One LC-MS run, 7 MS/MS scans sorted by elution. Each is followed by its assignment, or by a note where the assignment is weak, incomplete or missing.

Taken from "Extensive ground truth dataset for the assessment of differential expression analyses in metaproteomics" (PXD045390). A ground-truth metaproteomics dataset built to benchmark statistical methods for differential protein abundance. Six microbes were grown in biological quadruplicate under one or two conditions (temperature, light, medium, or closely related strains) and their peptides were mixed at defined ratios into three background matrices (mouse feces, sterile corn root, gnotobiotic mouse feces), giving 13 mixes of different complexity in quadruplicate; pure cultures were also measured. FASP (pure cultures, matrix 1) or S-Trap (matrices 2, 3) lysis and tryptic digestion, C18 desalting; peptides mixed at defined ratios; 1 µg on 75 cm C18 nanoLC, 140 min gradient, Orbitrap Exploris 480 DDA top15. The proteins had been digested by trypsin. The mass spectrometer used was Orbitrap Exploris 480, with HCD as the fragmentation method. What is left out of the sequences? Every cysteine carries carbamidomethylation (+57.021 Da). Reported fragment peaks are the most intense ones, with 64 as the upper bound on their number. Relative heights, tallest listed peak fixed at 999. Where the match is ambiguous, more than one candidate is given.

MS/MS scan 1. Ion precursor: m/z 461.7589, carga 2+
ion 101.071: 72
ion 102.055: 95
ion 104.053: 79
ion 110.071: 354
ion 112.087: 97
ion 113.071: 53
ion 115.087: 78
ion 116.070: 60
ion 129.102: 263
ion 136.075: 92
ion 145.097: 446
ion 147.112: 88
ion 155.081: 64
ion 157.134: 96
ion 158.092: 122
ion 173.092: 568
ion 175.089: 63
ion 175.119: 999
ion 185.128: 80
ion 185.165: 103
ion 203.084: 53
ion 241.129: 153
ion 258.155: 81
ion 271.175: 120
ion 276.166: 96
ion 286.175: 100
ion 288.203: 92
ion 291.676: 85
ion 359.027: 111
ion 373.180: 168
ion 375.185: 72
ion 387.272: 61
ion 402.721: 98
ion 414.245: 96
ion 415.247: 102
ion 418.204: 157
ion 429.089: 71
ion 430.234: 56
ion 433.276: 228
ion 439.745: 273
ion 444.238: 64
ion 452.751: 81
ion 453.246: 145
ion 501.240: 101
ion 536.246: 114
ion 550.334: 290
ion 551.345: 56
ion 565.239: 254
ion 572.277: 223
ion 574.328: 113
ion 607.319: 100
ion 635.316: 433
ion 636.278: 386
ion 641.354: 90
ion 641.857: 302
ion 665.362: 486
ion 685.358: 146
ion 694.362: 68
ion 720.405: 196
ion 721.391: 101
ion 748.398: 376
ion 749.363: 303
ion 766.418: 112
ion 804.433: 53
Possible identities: {"TRDYVIR": "high"}
PTMs: none | Monoisotopic mass: 921.5032 Da
Peak identities:
ion 101.071: 72 none
ion 102.055: 95 none
ion 104.053: 79 none
ion 110.071: 354 none
ion 112.087: 97 immonium R-NH3
ion 113.071: 53 none
ion 115.087: 78 none
ion 116.070: 60 none
ion 129.102: 263 none
ion 136.075: 92 immonium Y
ion 145.097: 446 none
ion 147.112: 88 none
ion 155.081: 64 none
ion 157.134: 96 none
ion 158.092: 122 y1-NH3
ion 173.092: 568 none
ion 175.089: 63 none
ion 175.119: 999 y1
ion 185.128: 80 none
ion 185.165: 103 none
ion 203.084: 53 none
ion 241.129: 153 b2-NH3
ion 258.155: 81 b2
ion 271.175: 120 y2-NH3
ion 276.166: 96 none
ion 286.175: 100 none
ion 288.203: 92 y2
ion 291.676: 85 none
ion 359.027: 111 none
ion 373.180: 168 b3
ion 375.185: 72 none
ion 387.272: 61 y3
ion 402.721: 98 y6-NH3^2
ion 414.245: 96 none
ion 415.247: 102 none
ion 418.204: 157 none
ion 429.089: 71 none
ion 430.234: 56 none
ion 433.276: 228 none
ion 439.745: 273 none
ion 444.238: 64 none
ion 452.751: 81 prec-H2O^2
ion 453.246: 145 prec-NH3^2
ion 501.240: 101 none
ion 536.246: 114 b4
ion 550.334: 290 y4
ion 551.345: 56 none
ion 565.239: 254 none
ion 572.277: 223 none
ion 574.328: 113 none
ion 607.319: 100 a5
ion 635.316: 433 b5
ion 636.278: 386 none
ion 641.354: 90 none
ion 641.857: 302 none
ion 665.362: 486 y5
ion 685.358: 146 none
ion 694.362: 68 none
ion 720.405: 196 a6
ion 721.391: 101 none
ion 748.398: 376 b6
ion 749.363: 303 none
ion 766.418: 112 none
ion 804.433: 53 y6-NH3
Likely co-fragmented peptide: TALAM(+15.99)GADR [z=2] - b2 173.092, b3 286.175, y4 418.204, y5 565.239, y6 636.278, y7 749.363

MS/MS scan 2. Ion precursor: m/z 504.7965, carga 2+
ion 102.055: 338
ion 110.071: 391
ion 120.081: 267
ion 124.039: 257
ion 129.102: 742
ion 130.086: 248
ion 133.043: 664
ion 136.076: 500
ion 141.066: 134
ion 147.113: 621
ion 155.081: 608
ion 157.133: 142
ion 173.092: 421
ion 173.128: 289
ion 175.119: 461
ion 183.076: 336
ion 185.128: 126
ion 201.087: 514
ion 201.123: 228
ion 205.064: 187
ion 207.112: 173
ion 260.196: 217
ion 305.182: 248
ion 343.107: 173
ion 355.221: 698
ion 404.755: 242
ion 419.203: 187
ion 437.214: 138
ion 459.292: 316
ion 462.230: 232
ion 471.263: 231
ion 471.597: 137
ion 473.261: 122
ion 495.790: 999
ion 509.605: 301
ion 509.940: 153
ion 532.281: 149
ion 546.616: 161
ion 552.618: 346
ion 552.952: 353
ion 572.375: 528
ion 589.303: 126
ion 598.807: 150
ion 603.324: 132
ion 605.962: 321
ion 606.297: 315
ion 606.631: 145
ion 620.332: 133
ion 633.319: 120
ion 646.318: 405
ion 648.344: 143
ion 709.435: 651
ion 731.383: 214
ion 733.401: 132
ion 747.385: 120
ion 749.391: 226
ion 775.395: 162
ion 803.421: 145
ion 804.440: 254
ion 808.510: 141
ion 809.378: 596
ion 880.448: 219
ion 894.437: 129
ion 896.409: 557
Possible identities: {"EAVHLAQLK": "high"}
PTMs: none | Monoisotopic mass: 1007.5764 Da
Peak identities:
ion 102.055: 338 a1
ion 110.071: 391 immonium H
ion 120.081: 267 none
ion 124.039: 257 none
ion 129.102: 742 y1-H2O
ion 130.086: 248 y1-NH3
ion 133.043: 664 none
ion 136.076: 500 none
ion 141.066: 134 none
ion 147.113: 621 y1
ion 155.081: 608 none
ion 157.133: 142 int(LA-CO)
ion 173.092: 421 a2
ion 173.128: 289 none
ion 175.119: 461 none
ion 183.076: 336 b2-H2O
ion 185.128: 126 int(LA)
ion 201.087: 514 b2
ion 201.123: 228 none
ion 205.064: 187 none
ion 207.112: 173 none
ion 260.196: 217 y2
ion 305.182: 248 none
ion 343.107: 173 none
ion 355.221: 698 y6^2
ion 404.755: 242 y7^2
ion 419.203: 187 b4-H2O
ion 437.214: 138 b4
ion 459.292: 316 y4
ion 462.230: 232 none
ion 471.263: 231 none
ion 471.597: 137 none
ion 473.261: 122 none
ion 495.790: 999 prec-H2O^2
ion 509.605: 301 none
ion 509.940: 153 none
ion 532.281: 149 none
ion 546.616: 161 none
ion 552.618: 346 none
ion 552.952: 353 none
ion 572.375: 528 y5
ion 589.303: 126 none
ion 598.807: 150 none
ion 603.324: 132 b6-H2O
ion 605.962: 321 none
ion 606.297: 315 none
ion 606.631: 145 none
ion 620.332: 133 none
ion 633.319: 120 none
ion 646.318: 405 none
ion 648.344: 143 none
ion 709.435: 651 y6
ion 731.383: 214 b7-H2O
ion 733.401: 132 none
ion 747.385: 120 none
ion 749.391: 226 b7
ion 775.395: 162 none
ion 803.421: 145 none
ion 804.440: 254 none
ion 808.510: 141 y7
ion 809.378: 596 none
ion 880.448: 219 none
ion 894.437: 129 none
ion 896.409: 557 none

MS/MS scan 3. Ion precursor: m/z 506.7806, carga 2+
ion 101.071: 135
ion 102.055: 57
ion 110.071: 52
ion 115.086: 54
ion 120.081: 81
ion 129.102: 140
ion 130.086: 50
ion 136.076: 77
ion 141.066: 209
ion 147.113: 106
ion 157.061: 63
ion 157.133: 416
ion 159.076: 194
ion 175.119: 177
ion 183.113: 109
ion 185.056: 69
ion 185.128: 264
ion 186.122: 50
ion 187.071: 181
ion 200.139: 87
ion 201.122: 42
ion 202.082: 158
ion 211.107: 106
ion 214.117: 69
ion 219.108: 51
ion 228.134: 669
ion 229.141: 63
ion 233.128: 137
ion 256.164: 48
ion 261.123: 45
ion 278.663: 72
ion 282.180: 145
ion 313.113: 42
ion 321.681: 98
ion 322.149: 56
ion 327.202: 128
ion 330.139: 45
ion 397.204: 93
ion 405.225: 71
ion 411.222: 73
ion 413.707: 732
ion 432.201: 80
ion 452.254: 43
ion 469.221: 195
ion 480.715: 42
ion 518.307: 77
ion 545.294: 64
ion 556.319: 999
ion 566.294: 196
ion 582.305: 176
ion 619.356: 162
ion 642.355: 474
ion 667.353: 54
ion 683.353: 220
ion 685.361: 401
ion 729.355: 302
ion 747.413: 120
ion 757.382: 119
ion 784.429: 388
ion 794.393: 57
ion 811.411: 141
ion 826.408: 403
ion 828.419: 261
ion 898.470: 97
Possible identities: {"ALADPAVAER": "medium"}
Peak identities:
ion 101.071: 135 none
ion 102.055: 57 immonium E
ion 110.071: 52 none
ion 115.086: 54 none
ion 120.081: 81 none
ion 129.102: 140 none
ion 130.086: 50 none
ion 136.076: 77 none
ion 141.066: 209 none
ion 147.113: 106 none
ion 157.061: 63 none
ion 157.133: 416 a2
ion 159.076: 194 none
ion 175.119: 177 y1
ion 183.113: 109 none
ion 185.056: 69 none
ion 185.128: 264 b2
ion 186.122: 50 none
ion 187.071: 181 none
ion 200.139: 87 none
ion 201.122: 42 none
ion 202.082: 158 none
ion 211.107: 106 none
ion 214.117: 69 none
ion 219.108: 51 none
ion 228.134: 669 none
ion 229.141: 63 none
ion 233.128: 137 none
ion 256.164: 48 b3
ion 261.123: 45 none
ion 278.663: 72 none
ion 282.180: 145 none
ion 313.113: 42 none
ion 321.681: 98 y6^2
ion 322.149: 56 none
ion 327.202: 128 none
ion 330.139: 45 none
ion 397.204: 93 none
ion 405.225: 71 none
ion 411.222: 73 none
ion 413.707: 732 none
ion 432.201: 80 none
ion 452.254: 43 none
ion 469.221: 195 none
ion 480.715: 42 none
ion 518.307: 77 none
ion 545.294: 64 none
ion 556.319: 999 none
ion 566.294: 196 none
ion 582.305: 176 none
ion 619.356: 162 none
ion 642.355: 474 y6
ion 667.353: 54 none
ion 683.353: 220 none
ion 685.361: 401 none
ion 729.355: 302 none
ion 747.413: 120 none
ion 757.382: 119 y7
ion 784.429: 388 none
ion 794.393: 57 none
ion 811.411: 141 none
ion 826.408: 403 none
ion 828.419: 261 y8
ion 898.470: 97 none
Likely co-fragmented peptide: LNVEPVNAR [z=2] - b2 228.134, b3 327.202, y5 556.319, y6 685.361, y7 784.429, y8 898.470

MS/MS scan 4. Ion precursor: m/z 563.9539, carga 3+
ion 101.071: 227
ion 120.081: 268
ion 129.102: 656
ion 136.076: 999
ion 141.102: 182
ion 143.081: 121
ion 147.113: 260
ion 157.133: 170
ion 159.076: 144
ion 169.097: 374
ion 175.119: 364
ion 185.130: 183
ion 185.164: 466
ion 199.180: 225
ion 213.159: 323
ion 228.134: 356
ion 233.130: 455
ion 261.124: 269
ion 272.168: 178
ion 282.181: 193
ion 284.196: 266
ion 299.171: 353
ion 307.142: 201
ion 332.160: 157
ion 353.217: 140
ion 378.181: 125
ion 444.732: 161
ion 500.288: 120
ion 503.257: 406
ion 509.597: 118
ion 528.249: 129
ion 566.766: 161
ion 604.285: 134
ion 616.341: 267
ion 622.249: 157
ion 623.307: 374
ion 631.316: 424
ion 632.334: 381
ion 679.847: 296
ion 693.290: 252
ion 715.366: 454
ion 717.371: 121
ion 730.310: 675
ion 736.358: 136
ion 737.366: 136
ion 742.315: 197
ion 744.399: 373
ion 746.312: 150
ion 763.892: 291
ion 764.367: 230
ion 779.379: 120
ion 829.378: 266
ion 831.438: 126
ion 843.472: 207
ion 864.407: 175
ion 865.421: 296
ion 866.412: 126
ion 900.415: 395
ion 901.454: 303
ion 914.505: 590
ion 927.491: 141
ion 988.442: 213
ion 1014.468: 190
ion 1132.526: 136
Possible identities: {"YPAILEDEKQGEAAR": "high"}
PTMs: none | Monoisotopic mass: 1688.8370 Da
Peak identities:
ion 101.071: 227 immonium Q
ion 120.081: 268 none
ion 129.102: 656 none
ion 136.076: 999 immonium Y
ion 141.102: 182 none
ion 143.081: 121 none
ion 147.113: 260 none
ion 157.133: 170 none
ion 159.076: 144 none
ion 169.097: 374 none
ion 175.119: 364 y1
ion 185.130: 183 none
ion 185.164: 466 none
ion 199.180: 225 none
ion 213.159: 323 none
ion 228.134: 356 none
ion 233.130: 455 a2
ion 261.124: 269 b2
ion 272.168: 178 none
ion 282.181: 193 int(PAI)
ion 284.196: 266 none
ion 299.171: 353 none
ion 307.142: 201 none
ion 332.160: 157 b3
ion 353.217: 140 none
ion 378.181: 125 none
ion 444.732: 161 y8^2
ion 500.288: 120 none
ion 503.257: 406 y5
ion 509.597: 118 y14^3
ion 528.249: 129 none
ion 566.766: 161 y10^2
ion 604.285: 134 none
ion 616.341: 267 none
ion 622.249: 157 none
ion 623.307: 374 y11^2
ion 631.316: 424 y6
ion 632.334: 381 none
ion 679.847: 296 y12^2
ion 693.290: 252 none
ion 715.366: 454 y13^2
ion 717.371: 121 none
ion 730.310: 675 none
ion 736.358: 136 none
ion 737.366: 136 none
ion 742.315: 197 none
ion 744.399: 373 none
ion 746.312: 150 none
ion 763.892: 291 y14^2
ion 764.367: 230 none
ion 779.379: 120 none
ion 829.378: 266 none
ion 831.438: 126 none
ion 843.472: 207 none
ion 864.407: 175 none
ion 865.421: 296 none
ion 866.412: 126 none
ion 900.415: 395 none
ion 901.454: 303 none
ion 914.505: 590 none
ion 927.491: 141 none
ion 988.442: 213 none
ion 1014.468: 190 none
ion 1132.526: 136 y10
Likely co-fragmented peptide: VIAVQSTGVPR [z=2] - b2 213.159, b3 284.196, y6 616.341, y7 744.399, y8 843.472, y9 914.505

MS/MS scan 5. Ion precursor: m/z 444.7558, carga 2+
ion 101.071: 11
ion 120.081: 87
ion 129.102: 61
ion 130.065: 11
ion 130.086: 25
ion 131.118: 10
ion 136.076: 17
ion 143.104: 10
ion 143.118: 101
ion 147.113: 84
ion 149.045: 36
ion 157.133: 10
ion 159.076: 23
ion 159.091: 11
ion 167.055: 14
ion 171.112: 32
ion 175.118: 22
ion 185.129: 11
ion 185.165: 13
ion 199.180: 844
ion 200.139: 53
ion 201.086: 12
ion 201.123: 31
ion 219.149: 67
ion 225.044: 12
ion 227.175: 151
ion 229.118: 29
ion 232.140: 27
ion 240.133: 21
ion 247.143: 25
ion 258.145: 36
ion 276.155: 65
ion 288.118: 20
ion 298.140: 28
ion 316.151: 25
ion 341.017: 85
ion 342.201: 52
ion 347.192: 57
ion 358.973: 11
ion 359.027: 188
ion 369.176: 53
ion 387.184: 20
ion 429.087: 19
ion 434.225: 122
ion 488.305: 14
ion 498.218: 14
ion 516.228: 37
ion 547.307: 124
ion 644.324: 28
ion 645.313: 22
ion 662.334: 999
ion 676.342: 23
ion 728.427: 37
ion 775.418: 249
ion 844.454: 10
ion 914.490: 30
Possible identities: {"LIDLSAEK": "high"}
PTMs: none | Monoisotopic mass: 887.4964 Da
Peak identities:
ion 101.071: 11 none
ion 120.081: 87 none
ion 129.102: 61 y1-H2O
ion 130.065: 11 none
ion 130.086: 25 y1-NH3
ion 131.118: 10 none
ion 136.076: 17 none
ion 143.104: 10 none
ion 143.118: 101 none
ion 147.113: 84 y1
ion 149.045: 36 none
ion 157.133: 10 none
ion 159.076: 23 int(SA)
ion 159.091: 11 none
ion 167.055: 14 none
ion 171.112: 32 none
ion 175.118: 22 none
ion 185.129: 11 none
ion 185.165: 13 none
ion 199.180: 844 a2
ion 200.139: 53 none
ion 201.086: 12 int(AE)
ion 201.123: 31 int(LS)
ion 219.149: 67 none
ion 225.044: 12 none
ion 227.175: 151 b2
ion 229.118: 29 int(ID)
ion 232.140: 27 none
ion 240.133: 21 none
ion 247.143: 25 none
ion 258.145: 36 y2-H2O
ion 276.155: 65 y2
ion 288.118: 20 int(SAE)
ion 298.140: 28 int(DLS-H2O)
ion 316.151: 25 int(DLS)
ion 341.017: 85 none
ion 342.201: 52 b3
ion 347.192: 57 y3
ion 358.973: 11 none
ion 359.027: 188 none
ion 369.176: 53 none
ion 387.184: 20 int(DLSA)
ion 429.087: 19 none
ion 434.225: 122 y4
ion 488.305: 14 none
ion 498.218: 14 none
ion 516.228: 37 none
ion 547.307: 124 y5
ion 644.324: 28 y6-H2O
ion 645.313: 22 y6-NH3
ion 662.334: 999 y6
ion 676.342: 23 none
ion 728.427: 37 none
ion 775.418: 249 y7
ion 844.454: 10 none
ion 914.490: 30 none

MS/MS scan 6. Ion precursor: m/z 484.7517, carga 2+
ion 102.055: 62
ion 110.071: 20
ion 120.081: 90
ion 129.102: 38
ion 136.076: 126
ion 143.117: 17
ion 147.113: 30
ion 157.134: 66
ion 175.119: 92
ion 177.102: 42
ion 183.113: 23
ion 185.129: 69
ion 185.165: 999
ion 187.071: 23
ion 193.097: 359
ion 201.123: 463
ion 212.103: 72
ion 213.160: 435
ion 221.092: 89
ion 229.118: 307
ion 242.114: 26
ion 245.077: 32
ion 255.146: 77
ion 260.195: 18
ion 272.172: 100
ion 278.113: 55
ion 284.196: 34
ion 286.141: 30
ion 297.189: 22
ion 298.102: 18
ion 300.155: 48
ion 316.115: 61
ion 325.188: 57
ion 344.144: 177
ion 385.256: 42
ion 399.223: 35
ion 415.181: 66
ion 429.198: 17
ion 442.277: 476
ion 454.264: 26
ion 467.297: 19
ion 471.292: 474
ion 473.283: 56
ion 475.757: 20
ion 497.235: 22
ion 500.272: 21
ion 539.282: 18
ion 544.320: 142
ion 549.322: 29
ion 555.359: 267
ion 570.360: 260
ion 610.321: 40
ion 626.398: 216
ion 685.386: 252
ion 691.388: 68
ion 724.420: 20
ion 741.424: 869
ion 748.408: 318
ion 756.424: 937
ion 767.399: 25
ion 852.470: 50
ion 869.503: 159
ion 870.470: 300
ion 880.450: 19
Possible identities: {"GYGFANALR": "fairly high"}
PTMs: none | Monoisotopic mass: 967.4876 Da
Peak identities:
ion 102.055: 62 none
ion 110.071: 20 none
ion 120.081: 90 immonium F
ion 129.102: 38 none
ion 136.076: 126 immonium Y
ion 143.117: 17 none
ion 147.113: 30 none
ion 157.134: 66 none
ion 175.119: 92 y1
ion 177.102: 42 none
ion 183.113: 23 none
ion 185.129: 69 none
ion 185.165: 999 none
ion 187.071: 23 none
ion 193.097: 359 a2
ion 201.123: 463 none
ion 212.103: 72 none
ion 213.160: 435 none
ion 221.092: 89 b2
ion 229.118: 307 none
ion 242.114: 26 none
ion 245.077: 32 none
ion 255.146: 77 none
ion 260.195: 18 none
ion 272.172: 100 none
ion 278.113: 55 b3
ion 284.196: 34 none
ion 286.141: 30 none
ion 297.189: 22 none
ion 298.102: 18 none
ion 300.155: 48 none
ion 316.115: 61 none
ion 325.188: 57 none
ion 344.144: 177 none
ion 385.256: 42 none
ion 399.223: 35 none
ion 415.181: 66 none
ion 429.198: 17 none
ion 442.277: 476 none
ion 454.264: 26 none
ion 467.297: 19 none
ion 471.292: 474 none
ion 473.283: 56 y4
ion 475.757: 20 none
ion 497.235: 22 none
ion 500.272: 21 none
ion 539.282: 18 none
ion 544.320: 142 y5
ion 549.322: 29 none
ion 555.359: 267 none
ion 570.360: 260 none
ion 610.321: 40 none
ion 626.398: 216 none
ion 685.386: 252 none
ion 691.388: 68 y6
ion 724.420: 20 none
ion 741.424: 869 none
ion 748.408: 318 y7
ion 756.424: 937 none
ion 767.399: 25 none
ion 852.470: 50 none
ion 869.503: 159 none
ion 870.470: 300 none
ion 880.450: 19 none
Likely co-fragmented peptide: VLADVPNIK [z=2] - y1 147.113, b2 213.160, y2 260.195, b3 284.196, b4 399.223, y4 471.292, y5 570.360, y6 685.386, y7 756.424, y8 869.503

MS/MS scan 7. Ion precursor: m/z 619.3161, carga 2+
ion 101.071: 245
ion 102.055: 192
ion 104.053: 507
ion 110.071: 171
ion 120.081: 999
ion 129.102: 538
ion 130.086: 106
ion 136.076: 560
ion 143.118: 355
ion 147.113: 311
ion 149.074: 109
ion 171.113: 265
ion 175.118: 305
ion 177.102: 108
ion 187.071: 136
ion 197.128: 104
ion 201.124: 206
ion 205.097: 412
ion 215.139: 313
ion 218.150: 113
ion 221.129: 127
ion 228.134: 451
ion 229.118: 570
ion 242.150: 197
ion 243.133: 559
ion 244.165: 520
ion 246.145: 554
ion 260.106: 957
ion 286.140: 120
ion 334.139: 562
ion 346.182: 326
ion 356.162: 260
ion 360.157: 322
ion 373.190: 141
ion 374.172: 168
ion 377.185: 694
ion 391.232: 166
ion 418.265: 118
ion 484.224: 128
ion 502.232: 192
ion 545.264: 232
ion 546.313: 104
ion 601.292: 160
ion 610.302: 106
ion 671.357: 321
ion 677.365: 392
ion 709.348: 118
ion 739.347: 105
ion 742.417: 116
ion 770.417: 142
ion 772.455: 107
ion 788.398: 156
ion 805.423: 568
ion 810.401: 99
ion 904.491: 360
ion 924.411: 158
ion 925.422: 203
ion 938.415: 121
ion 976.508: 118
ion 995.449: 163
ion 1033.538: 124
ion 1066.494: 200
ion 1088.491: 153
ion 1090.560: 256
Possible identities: {"FGEVQMQSLAK": "high"}
PTMs: none | Monoisotopic mass: 1236.6173 Da | Taxon: Rhizobium johnstonii
Peak identities:
ion 101.071: 245 immonium Q
ion 102.055: 192 immonium E
ion 104.053: 507 immonium M
ion 110.071: 171 none
ion 120.081: 999 immonium F
ion 129.102: 538 y1-H2O
ion 130.086: 106 y1-NH3
ion 136.076: 560 none
ion 143.118: 355 none
ion 147.113: 311 y1
ion 149.074: 109 none
ion 171.113: 265 none
ion 175.118: 305 none
ion 177.102: 108 a2
ion 187.071: 136 none
ion 197.128: 104 none
ion 201.124: 206 y2-NH3
ion 205.097: 412 b2
ion 215.139: 313 none
ion 218.150: 113 y2
ion 221.129: 127 none
ion 228.134: 451 none
ion 229.118: 570 none
ion 242.150: 197 none
ion 243.133: 559 none
ion 244.165: 520 none
ion 246.145: 554 none
ion 260.106: 957 none
ion 286.140: 120 int(GEV)
ion 334.139: 562 b3
ion 346.182: 326 none
ion 356.162: 260 none
ion 360.157: 322 none
ion 373.190: 141 none
ion 374.172: 168 none
ion 377.185: 694 none
ion 391.232: 166 none
ion 418.265: 118 y4
ion 484.224: 128 none
ion 502.232: 192 none
ion 545.264: 232 none
ion 546.313: 104 none
ion 601.292: 160 none
ion 610.302: 106 none
ion 671.357: 321 none
ion 677.365: 392 y6
ion 709.348: 118 none
ion 739.347: 105 none
ion 742.417: 116 none
ion 770.417: 142 none
ion 772.455: 107 none
ion 788.398: 156 y7-NH3
ion 805.423: 568 y7
ion 810.401: 99 none
ion 904.491: 360 y8
ion 924.411: 158 none
ion 925.422: 203 none
ion 938.415: 121 none
ion 976.508: 118 none
ion 995.449: 163 none
ion 1033.538: 124 y9
ion 1066.494: 200 none
ion 1088.491: 153 none
ion 1090.560: 256 y10
Likely co-fragmented peptide: RGIDTQVYDTYEIER [z=3] - y1 175.118, y5 709.348, b7 770.417, y6 810.401, y7 925.422, y8 1088.491